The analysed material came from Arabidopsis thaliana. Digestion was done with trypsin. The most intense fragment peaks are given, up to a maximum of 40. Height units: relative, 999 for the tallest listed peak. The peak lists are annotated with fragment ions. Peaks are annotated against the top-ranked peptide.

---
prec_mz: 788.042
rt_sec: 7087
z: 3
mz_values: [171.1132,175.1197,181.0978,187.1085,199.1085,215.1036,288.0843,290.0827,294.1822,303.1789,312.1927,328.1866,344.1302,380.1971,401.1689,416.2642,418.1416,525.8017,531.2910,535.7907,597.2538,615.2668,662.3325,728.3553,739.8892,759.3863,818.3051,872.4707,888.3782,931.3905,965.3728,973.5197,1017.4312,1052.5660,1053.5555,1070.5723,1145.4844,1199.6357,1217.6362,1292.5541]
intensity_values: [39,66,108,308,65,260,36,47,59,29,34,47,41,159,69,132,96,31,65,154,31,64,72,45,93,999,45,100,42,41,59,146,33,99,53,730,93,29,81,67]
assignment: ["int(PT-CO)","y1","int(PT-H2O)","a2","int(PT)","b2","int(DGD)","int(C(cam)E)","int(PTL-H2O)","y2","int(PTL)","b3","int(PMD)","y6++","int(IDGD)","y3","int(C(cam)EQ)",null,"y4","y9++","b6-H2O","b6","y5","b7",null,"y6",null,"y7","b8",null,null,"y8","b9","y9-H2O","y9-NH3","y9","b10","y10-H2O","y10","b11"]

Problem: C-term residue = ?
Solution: R (arginine).

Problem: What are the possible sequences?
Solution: DVIDGDLC(cam)EQFPTLPMDLQR
Match probability: 0.99

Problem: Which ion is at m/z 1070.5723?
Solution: At m/z 1070.5723 the ion is y9, which denotes the last 9 residues (PTLPMDLQR), charge 1+.

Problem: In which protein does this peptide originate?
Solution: Spliceosome-associated protein 130 A (SAP130A, P0DKL4), residues 1170 to 1189 (other genes whose proteins hold it: 2).

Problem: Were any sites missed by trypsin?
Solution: It has none.